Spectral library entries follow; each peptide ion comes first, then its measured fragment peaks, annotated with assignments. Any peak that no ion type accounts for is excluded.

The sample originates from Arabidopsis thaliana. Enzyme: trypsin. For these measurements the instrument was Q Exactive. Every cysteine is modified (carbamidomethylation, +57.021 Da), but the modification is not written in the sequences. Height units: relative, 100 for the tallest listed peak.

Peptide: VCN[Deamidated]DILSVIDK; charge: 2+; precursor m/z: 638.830
129.103;25 [y1-H2O]
130.087;15 [y1-NH3]
133.044;20 [imm. C(cam)]
147.114;25 [y1]
232.113;26 [a2]
244.131;6 [y2-H2O]
260.108;37 [b2]
262.142;39 [y2]
282.182;6 [int. LSV-H2O]
300.193;7 [int. LSV]
342.206;6 [int. DIL]
344.146;18 [int. N[Deamidated]DI]
375.226;37 [y3]
391.094;35 [int. CN[Deamidated]D]
415.223;6 [int. SVID]
457.231;10 [int. N[Deamidated]DIL]
474.296;19 [y4]
490.164;7 [b4]
504.178;11 [int. CN[Deamidated]DI]
561.328;56 [y5]
580.293;10 [y10-H2O²⁺]
589.294;21 [y10²⁺]
674.413;51 [y6]
787.499;31 [y7]
902.528;21 [y8]
1017.554;100 [y9]
1177.588;23 [y10]
Posterior probability: 99%

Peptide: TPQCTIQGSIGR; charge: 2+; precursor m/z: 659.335
133.044;2 [imm. C(cam)]
158.093;6 [y1-NH3]
171.114;28 [a2]
175.120;20 [y1]
181.098;4 [b2-H2O]
186.090;5 [int. QG]
198.124;7 [int. PQ-CO]
199.109;17 [b2]
215.116;2 [y2-NH3]
226.120;33 [int. PQ]
232.142;15 [y2]
242.151;2 [int. IQ]
289.099;3 [int. QC]
299.172;6 [a3]
309.159;6 [b3-H2O]
327.167;4 [b3]
345.225;2 [y3]
386.150;7 [int. PQC]
432.258;7 [y4]
459.202;3 [a4]
469.188;3 [b4-H2O]
487.199;9 [b4]
489.281;50 [y5]
551.282;26 [y10-H2O²⁺]
560.280;2 [y10²⁺]
588.247;3 [b5]
599.328;7 [y6-H2O]
600.306;21 [y6-NH3]
608.811;43 [y11²⁺]
617.340;52 [y6]
650.333;7 [precursor-H2O²⁺]
650.825;6 [precursor-NH3²⁺]
683.312;2 [b6-H2O]
730.427;34 [y7]
831.474;54 [y8]
974.472;7 [y9-NH3]
991.503;100 [y9]
1101.541;2 [y10-H2O]
1102.538;21 [y10-NH3]
1119.564;41 [y10]
1216.609;2 [y11]
Posterior probability: 99%